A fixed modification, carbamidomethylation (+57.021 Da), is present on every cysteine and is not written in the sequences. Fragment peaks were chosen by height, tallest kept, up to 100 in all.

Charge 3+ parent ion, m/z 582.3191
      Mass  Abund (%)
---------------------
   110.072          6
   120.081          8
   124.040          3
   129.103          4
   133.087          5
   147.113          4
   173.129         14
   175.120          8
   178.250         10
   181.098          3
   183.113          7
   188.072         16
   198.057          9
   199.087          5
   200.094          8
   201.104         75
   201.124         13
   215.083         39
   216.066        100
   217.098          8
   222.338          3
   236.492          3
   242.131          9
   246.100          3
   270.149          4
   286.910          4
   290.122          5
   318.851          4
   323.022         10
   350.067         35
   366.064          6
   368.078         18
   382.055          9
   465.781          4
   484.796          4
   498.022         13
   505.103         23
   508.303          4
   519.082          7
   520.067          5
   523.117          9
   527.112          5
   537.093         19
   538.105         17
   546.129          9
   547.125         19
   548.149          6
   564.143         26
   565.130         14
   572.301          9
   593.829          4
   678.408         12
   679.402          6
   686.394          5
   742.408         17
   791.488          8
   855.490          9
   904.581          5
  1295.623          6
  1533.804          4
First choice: LSSSLAAM(ox)LIGILHM(ox)R 90%
Calculated monoisotopic mass: 1743.9375 Da; Precursor mass error: -1.2 ppm; Bond coverage: 7 of 15; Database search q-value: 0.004; Measured neutral mass: 1743.935 Da
Fragment assignments: 110.072: H immonium, 173.129: a(2), 175.120: y(1), 183.113: b(2)-H2O, 201.124: b(2), 270.149: b(3)-H2O, 484.796: y(8)++, 508.303: y(4)-CH4SO, 572.301: y(4), 593.829: y(10)++, 678.408: y(6)-CH4SO, 742.408: y(6), 791.488: y(7)-CH4SO, 855.490: y(7), 904.581: y(8)-CH4SO

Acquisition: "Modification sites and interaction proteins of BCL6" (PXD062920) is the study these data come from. The biological material was derived from Homo sapiens. The study maps post-translational modification sites of the transcriptional repressor BCL6 and identifies its interacting proteins. BCL6 immunocomplexes were separated by gel, and the BCL6 band was excised and analysed by mass spectrometry. BCL6 immunoprecipitation, gel band excision, in-gel trypsin digestion; LC-MS/MS on Orbitrap Fusion Lumos. Recorded for this sample: material: BCL6 immunocomplex gel band; extract: BCL6 immunoprecipitation, in-gel trypsin digest; treatment: bait: BCL6. Digest: trypsin. The mass spectrometer used was Orbitrap Fusion Lumos, with HCD as the fragmentation method.